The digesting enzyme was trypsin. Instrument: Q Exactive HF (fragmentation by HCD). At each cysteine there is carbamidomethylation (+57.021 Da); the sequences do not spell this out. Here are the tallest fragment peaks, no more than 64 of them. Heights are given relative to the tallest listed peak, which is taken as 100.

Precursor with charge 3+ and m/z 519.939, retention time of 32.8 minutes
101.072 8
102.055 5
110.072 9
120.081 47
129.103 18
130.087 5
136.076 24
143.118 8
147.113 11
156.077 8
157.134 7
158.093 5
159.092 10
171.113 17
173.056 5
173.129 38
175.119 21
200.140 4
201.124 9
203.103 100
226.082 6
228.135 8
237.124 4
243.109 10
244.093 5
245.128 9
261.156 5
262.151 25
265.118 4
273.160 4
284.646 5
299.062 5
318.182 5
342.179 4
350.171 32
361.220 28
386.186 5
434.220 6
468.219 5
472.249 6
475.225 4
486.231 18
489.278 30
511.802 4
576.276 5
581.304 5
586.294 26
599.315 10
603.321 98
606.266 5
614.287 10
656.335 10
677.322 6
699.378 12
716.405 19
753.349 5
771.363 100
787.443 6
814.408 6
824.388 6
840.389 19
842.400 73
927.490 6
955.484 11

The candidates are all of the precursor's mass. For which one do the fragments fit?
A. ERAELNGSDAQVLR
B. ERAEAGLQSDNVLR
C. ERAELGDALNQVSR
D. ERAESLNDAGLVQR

Candidate C, ERAELGDALNQVSR. A count of matched b and y ions gives 3 for A, 3 for B, 14 for C and 2 for D.

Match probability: 99%
Explained peaks: immonium Q (101.072), a1 (102.055), internal LG-CO (143.118), y1-NH3 (158.093), internal LG (171.113), internal GD (173.056), y1 (175.119), internal LN-CO (200.140), internal LN (228.135), internal NQ (243.109), internal GDA (244.093), y2-NH3 (245.128), y2 (262.151), internal NQV (342.179), y3 (361.220), b7 2+ (386.186), b4-H2O (468.219), y4-NH3 (472.249), b4 (486.231), y4 (489.278), b5-H2O (581.304), y5-NH3 (586.294), b5 (599.315), y5 (603.321), b6 (656.335), y6-NH3 (699.378), y6 (716.405), b7-H2O (753.349), b7 (771.363), y7 (787.443), a8 (814.408), b8-H2O (824.388), b8 (842.400), a9 (927.490), b9 (955.484)